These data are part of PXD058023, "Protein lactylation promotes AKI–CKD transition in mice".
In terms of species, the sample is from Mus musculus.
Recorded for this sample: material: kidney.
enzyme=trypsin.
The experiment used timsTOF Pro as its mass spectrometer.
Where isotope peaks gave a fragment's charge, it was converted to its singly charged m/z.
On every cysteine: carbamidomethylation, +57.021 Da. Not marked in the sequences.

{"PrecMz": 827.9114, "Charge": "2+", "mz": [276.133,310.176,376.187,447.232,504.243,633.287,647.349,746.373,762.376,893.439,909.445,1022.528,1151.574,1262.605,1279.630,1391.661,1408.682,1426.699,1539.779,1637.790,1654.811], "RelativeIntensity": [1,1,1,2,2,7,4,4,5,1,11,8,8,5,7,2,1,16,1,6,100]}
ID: DIFQEIFDK[+72.0211]HYK
Confidence: 0.75
Explained peaks: y2 = 310.176; y3 = 447.232; y4 = 647.349; y5 = 762.376; y6 = 909.445; y7 = 1022.528; y8 = 1151.574; y9 = 1279.630; y10 = 1426.699; y11 = 1539.779; b3 = 376.187; b4 = 504.243; b5 = 633.287; b6 = 746.373; b7 = 893.439; y9-17 = 1262.605; y10-18 = 1408.682; p = 1654.811; internal FQ = 276.133